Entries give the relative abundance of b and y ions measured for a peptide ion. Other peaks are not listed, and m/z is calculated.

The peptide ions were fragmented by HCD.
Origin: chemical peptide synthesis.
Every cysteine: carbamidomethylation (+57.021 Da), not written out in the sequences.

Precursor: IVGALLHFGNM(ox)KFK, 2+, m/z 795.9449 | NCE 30
BEGIN PEAKS
147.113=19 y1
213.160=42 b2
270.181=44 b3
294.181=50 y2
341.218=89 b4
422.276=13 y3
454.302=71 b5
512.755=16 y8^2
567.386=19 b6
569.297=21 y9^2
625.839=13 y10^2
649.358=8 b12^2
661.358=15 y11^2
683.354=5 y5
689.869=82 y12^2
704.445=44 b7
722.892=36 b13^2
739.403=35 y13^2
740.376=60 y6
851.514=22 b8
887.444=61 y7
1022.578=15 b10
1024.503=100 y8
1137.587=47 y9
1169.614=4 b11
1250.671=18 y10
1297.708=9 b12
1378.730=23 y12
END PEAKS

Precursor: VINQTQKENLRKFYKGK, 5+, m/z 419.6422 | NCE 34
BEGIN PEAKS
147.113=100 y1
204.134=63 y2
213.160=17 b2
321.684=9 y5^2
327.203=15 b3
332.229=18 y3
428.247=14 y10^3
455.261=6 b4
463.782=8 y7^2
495.293=15 y4
547.314=17 y13^3
577.346=17 y9^2
588.325=5 b14^3
628.015=12 y15^3
641.867=29 y10^2
642.361=29 y5
705.914=24 y11^2
770.456=9 y6
812.462=9 b7
820.468=16 y13^2
END PEAKS

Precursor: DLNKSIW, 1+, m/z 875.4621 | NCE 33
BEGIN PEAKS
205.097=9 y1
229.118=64 b2
318.181=7 y2
343.161=51 b3
471.256=44 b4
533.308=28 y4
558.288=100 b5
647.351=9 y5
671.372=26 b6
760.435=2 y6
END PEAKS

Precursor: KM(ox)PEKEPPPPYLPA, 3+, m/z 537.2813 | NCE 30
BEGIN PEAKS
187.108=100 y2
276.138=10 b2
300.192=2 y3
373.190=1 b3
380.189=1 b6^2
428.715=1 b7^2
477.242=4 b8^2
502.233=1 b4
525.768=7 b9^2
560.308=2 y5
574.294=8 b10^2
630.328=1 b5
655.826=16 b11^2
657.361=1 y6
712.368=11 b12^2
759.371=1 b6
856.423=1 b7
953.476=1 b8
END PEAKS

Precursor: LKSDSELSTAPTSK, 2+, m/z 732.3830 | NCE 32
BEGIN PEAKS
147.113=6 y1
234.145=15 y2
242.186=39 b2
329.218=9 b3
335.193=4 y3
432.245=72 y4
444.245=12 b4
503.282=20 y5
604.330=14 y6
660.320=9 b6
675.841=48 y13^2
691.362=29 y7
773.404=8 b7
804.446=17 y8
860.436=4 b8
933.489=10 y9
961.484=4 b9
1020.521=20 y10
1032.521=15 b10
1135.548=15 y11
1222.580=100 y12
END PEAKS